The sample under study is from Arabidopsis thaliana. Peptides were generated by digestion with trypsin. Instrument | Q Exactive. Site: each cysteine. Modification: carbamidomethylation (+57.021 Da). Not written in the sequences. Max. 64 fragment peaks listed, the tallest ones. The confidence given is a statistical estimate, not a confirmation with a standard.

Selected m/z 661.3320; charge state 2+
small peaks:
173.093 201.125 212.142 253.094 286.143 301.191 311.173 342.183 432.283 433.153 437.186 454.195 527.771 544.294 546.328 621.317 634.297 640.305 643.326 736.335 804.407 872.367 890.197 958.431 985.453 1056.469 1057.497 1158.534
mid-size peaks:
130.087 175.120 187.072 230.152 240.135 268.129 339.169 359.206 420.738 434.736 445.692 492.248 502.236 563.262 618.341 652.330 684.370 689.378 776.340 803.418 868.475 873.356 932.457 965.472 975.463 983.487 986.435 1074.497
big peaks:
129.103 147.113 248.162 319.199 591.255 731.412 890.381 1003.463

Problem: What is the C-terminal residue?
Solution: Lysine (K).

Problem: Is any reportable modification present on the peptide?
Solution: Yep: cyclisation to pyroglutamate on the N-terminus.

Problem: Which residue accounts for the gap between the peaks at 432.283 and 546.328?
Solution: The peaks are 114.045 apart, matching asparagine (N) with residue mass 114.043.

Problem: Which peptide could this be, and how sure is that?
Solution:
  [-17.0265]-QGVADHANNLATK - 99%

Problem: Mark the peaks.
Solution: 129.103 is y1-18, 130.087 is y1-17, 147.113 is y1, 173.093 is int(AT), 187.072 is int(AD), 230.152 is y2-18, 240.135 is a3, 248.162 is y2, 253.094 is int(DH), 268.129 is b3, 286.143 is int(VAD), 301.191 is y3-18, 311.173 is a4, 319.199 is y3, 339.169 is b4, 432.283 is y4, 434.736 is y8^2+, 437.186 is b9-17^2+, 445.692 is b9^2+, 454.195 is b5, 492.248 is y9^2+, 502.236 is b10^2+, 527.771 is y10^2+, 546.328 is y5, 563.262 is a6, 591.255 is b6, 652.330 is precursor-18^2+, 731.412 is y7, 776.340 is b8, 868.475 is y8, 872.367 is b9-18, 873.356 is b9-17, 890.381 is b9, 965.472 is y9-18, 975.463 is a10, 983.487 is y9, 985.453 is b10-18, 986.435 is b10-17, 1003.463 is b10, 1074.497 is b11, 1158.534 is b12-17

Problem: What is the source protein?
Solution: Dihydrolipoyl dehydrogenase 1, chloroplastic (LPD1, A8MS68), residues 166 to 178; the same sequence is also encoded elsewhere (other genes: 2).

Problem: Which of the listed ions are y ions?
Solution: y1, y2, y3, y4, y5, y7, y8, y9 and y10.

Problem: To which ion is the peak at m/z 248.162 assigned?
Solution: You are looking at y2 at m/z 248.162, which corresponds to the last 2 residues (TK), charge 1+.

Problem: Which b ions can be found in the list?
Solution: b3, b4, b5, b6, b8, b9, b10 and b11.